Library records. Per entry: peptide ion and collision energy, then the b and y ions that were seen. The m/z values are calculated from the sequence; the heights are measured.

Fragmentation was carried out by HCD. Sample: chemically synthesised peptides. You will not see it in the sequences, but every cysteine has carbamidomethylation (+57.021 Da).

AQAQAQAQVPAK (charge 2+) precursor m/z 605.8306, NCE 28
(147.113, 68) [y1] (200.103, 999) [b2] (218.150, 43) [y2] (271.140, 360) [b3]
(315.203, 948) [y3] (399.199, 173) [b4] (406.735, 8) [y8 2+] (414.271, 177) [y4]
(470.236, 124) [b5] (470.764, 34) [y9 2+] (506.283, 77) [y10 2+] (542.330, 105) [y5]
(570.312, 37) [y11 2+] (598.294, 81) [b6] (613.367, 311) [y6] (669.331, 44) [b7]
(741.425, 327) [y7] (797.390, 48) [b8] (812.462, 667) [y8] (896.458, 111) [b9]
(940.521, 307) [y9] (993.511, 5) [b10] (1011.558, 774) [y10] (1064.548, 4) [b11]

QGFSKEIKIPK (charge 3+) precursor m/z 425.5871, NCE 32
(147.113, 233) [y1] (179.128, 4) [y3 2+] (186.087, 17) [b2] (243.176, 31) [y4 2+]
(244.166, 999) [y2] (299.718, 131) [y5 2+] (333.156, 9) [b3] (357.250, 199) [y3]
(364.239, 16) [y6 2+] (420.188, 8) [b4] (428.287, 51) [y7 2+] (471.803, 117) [y8 2+]
(485.345, 140) [y4] (516.298, 5) [b9 2+] (545.337, 37) [y9 2+] (564.824, 23) [b10 2+]
(573.848, 38) [y10 2+] (598.429, 80) [y5] (727.471, 78) [y6] (790.409, 23) [b7]
(855.566, 10) [y7] (942.598, 7) [y8]

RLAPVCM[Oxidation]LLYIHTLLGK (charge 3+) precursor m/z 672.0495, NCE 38
(147.113, 866) [y1] (204.134, 445) [y2] (219.645, 89) [b4 2+] (317.218, 211) [y3]
(341.230, 611) [b3] (349.194, 239) [b6 2+] (422.712, 87) [b7 2+] (430.302, 63) [y4]
(479.254, 84) [b8 2+] (531.350, 265) [y5] (537.351, 999) [b5] (617.328, 60) [b10 2+]
(668.409, 337) [y6] (697.381, 432) [b6] (781.493, 202) [y7] (844.417, 499) [b7]
(929.520, 243) [y16 2+] (944.556, 322) [y8] (957.501, 256) [b8] (1057.641, 97) [y9]